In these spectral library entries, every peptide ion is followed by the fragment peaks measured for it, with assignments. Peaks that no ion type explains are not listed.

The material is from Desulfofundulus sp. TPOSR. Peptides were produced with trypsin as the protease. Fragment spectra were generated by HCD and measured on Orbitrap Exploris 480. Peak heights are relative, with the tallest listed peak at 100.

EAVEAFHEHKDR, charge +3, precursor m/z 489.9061
[110.072,3] <Imm-H>
[112.087,3] <Imm-R-NH3>
[129.115,2] <Imm-R>
[157.109,2] <y1-H2O>
[158.093,4] <y1-NH3>
[173.094,2] <a2>
[175.120,100] <y1>
[183.078,2] <b2-H2O>
[201.089,2] <b2>
[411.203,4] <y6 2+>
[484.740,4] <y7 2+>
[520.261,6] <y8 2+>
[575.771,7] <y9-H2O 2+>
[584.782,8] <y9 2+>
[634.314,4] <y10 2+>
[684.343,3] <y5>
[821.408,2] <y6>
P(correct): 98%

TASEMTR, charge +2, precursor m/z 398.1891
[102.055,1] <Imm-E>
[104.053,1] <Imm-M>
[145.098,65] <a2>
[158.093,1] <y1-NH3>
[159.078,2] <int(AS)>
[173.093,24] <b2>
[175.120,10] <y1>
[189.088,1] <int(SE-CO)>
[199.072,2] <int(SE-H2O)>
[217.084,2] <int(SE)>
[233.096,1] <int(MT)>
[259.143,3] <y2-NH3>
[276.169,5] <y2>
[303.141,1] <y5-H2O 2+>
[338.660,3] <y6-H2O 2+>
[390.182,2] <y3-NH3>
[407.209,19] <y3>
[518.242,2] <y4-H2O>
[536.251,14] <y4>
[605.277,4] <y5-H2O>
[623.284,100] <y5>
[676.310,3] <y6-H2O>
[694.322,20] <y6>
P(correct): 99%

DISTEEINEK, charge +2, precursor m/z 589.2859
[129.103,2] <y1-H2O>
[147.113,2] <y1>
[161.093,2] <int(ST-CO)>
[171.077,2] <int(ST-H2O)>
[189.088,3] <int(ST)>
[201.124,100] <a2>
[229.119,20] <b2>
[244.094,1] <int(NE)>
[258.146,1] <y2-H2O>
[259.094,1] <int(EE)>
[276.157,2] <y2>
[298.141,2] <b3-H2O>
[316.153,3] <b3>
[357.177,1] <int(EIN)>
[360.140,1] <int(TEE)>
[372.186,1] <y3-H2O>
[373.173,3] <y3-NH3>
[390.200,12] <y3>
[399.187,1] <b4-H2O>
[447.175,5] <int(STEE)>
[466.224,4] <y8-H2O 2+>
[503.285,8] <y4>
[614.318,2] <y5-H2O>
[632.328,10] <y5>
[743.362,2] <y6-H2O>
[761.371,13] <y6>
[862.420,15] <y7>
[931.439,4] <y8-H2O>
[949.451,62] <y8>
P(correct): 99%

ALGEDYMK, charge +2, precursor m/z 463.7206
[129.103,3] <y1-H2O>
[130.087,2] <y1-NH3>
[136.076,3] <Imm-Y>
[143.118,1] <int(LG-CO)>
[147.114,7] <y1>
[157.134,80] <a2>
[171.114,1] <int(LG)>
[185.129,15] <b2>
[187.073,2] <int(GE)>
[242.151,1] <b3>
[251.104,2] <int(DY-CO)>
[260.144,1] <y2-H2O>
[278.155,10] <y2>
[279.099,2] <int(DY)>
[302.100,10] <int(GED)>
[428.201,3] <y7 2+>
[441.219,9] <y3>
[556.246,9] <y4>
[685.289,5] <y5>
[724.300,2] <y6-H2O>
[742.311,100] <y6>
[855.395,8] <y7>
P(correct): 99%

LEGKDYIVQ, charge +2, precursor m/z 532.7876
[101.072,6] <Imm-Q>
[102.056,7] <Imm-E>
[130.051,49] <y1-NH3>
[136.078,5] <Imm-Y>
[147.077,100] <y1>
[186.126,8] <int(GK)>
[215.140,35] <a2>
[228.137,3] <y2-H2O>
[229.121,5] <y2-NH3>
[243.135,25] <b2>
[246.146,30] <y2>
[251.104,2] <int(DY-CO)>
[279.100,6] <int(DY)>
[301.153,4] <int(GKD)>
[392.182,11] <int(DYI)>
[428.250,3] <b4>
[430.193,3] <int(EGKD)>
[451.235,5] <b8-NH3 2+>
[464.219,4] <int(GKDY)>
[491.256,4] <int(DYIV)>
[520.282,3] <int(KDYI)>
[525.268,5] <b5-H2O>
[543.284,10] <b5>
[688.329,9] <b6-H2O>
[706.345,26] <b6>
[791.436,8] <a7>
[801.416,4] <b7-H2O>
[819.429,34] <b7>
[822.444,27] <y7>
[918.500,14] <b8>
[933.478,3] <y8-H2O>
[951.488,6] <y8>
P(correct): 99%